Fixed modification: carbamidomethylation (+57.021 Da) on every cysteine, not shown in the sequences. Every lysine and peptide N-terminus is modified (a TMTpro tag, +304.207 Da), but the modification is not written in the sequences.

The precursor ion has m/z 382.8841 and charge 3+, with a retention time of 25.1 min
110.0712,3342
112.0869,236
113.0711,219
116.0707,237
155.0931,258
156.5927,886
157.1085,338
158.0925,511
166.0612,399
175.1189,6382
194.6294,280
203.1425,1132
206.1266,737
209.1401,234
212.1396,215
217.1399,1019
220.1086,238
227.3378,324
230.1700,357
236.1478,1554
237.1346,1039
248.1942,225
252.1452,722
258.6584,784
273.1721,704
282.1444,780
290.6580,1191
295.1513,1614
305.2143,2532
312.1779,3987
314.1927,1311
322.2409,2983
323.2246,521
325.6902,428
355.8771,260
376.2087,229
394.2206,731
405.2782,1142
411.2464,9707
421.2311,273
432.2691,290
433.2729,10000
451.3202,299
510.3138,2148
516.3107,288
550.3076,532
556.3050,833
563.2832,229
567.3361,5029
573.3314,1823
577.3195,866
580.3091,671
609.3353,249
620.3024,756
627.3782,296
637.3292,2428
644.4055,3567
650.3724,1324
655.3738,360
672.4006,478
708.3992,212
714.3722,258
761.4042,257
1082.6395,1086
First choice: QM(+15.99)GVVHR, 0.99
Mods: oxidation on M2
Elemental formula: C42[13C]7H84N14[15N]2O13S
Monoisotopic mass: 1145.6300 Da
Matched intensity: 71%
Bond coverage: 6 of 6
Precursor neutral mass: 1145.630 Da
Cleavage: one end was not made by the enzyme
Stretches of unproven order: none
What each peak is:
175.1189 y1+
312.1779 y2+
156.5927 y2++
411.2464 y3+
206.1266 y3++
510.3138 y4+
567.3361 y5+
714.3722 y6+
433.2729 b1+
580.3091 b2+
637.3292 b3+
157.1085 y1-H2O+
158.0925 y1-NH3+
295.1513 y2-NH3+
394.2206 y3-NH3+
550.3076 y5-NH3+
650.3724 y6-CH4SO+
516.3107 b2-CH4SO+
563.2832 b2-NH3+
573.3314 b3-CH4SO+
620.3024 b3-NH3+
672.4006 b4-CH4SO+
405.2782 a1+
609.3353 a3+
209.1401 int. VH-CO
237.1346 int. VH
110.0712 Imm-H
112.0869 Imm-R-NH3
305.2143 intact tag

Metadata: The sample material stems from Rattus norvegicus. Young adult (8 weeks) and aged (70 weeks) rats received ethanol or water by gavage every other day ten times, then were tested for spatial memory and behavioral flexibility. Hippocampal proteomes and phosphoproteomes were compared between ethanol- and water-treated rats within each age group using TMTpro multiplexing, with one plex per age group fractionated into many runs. Recorded for this sample: material: hippocampus; time: aged (70 weeks old at start); tmt mix: ethanol gavage and water gavage rats; fraction: 3. Digestion protease: trypsin. What were the spectra measured on? Q Exactive HF.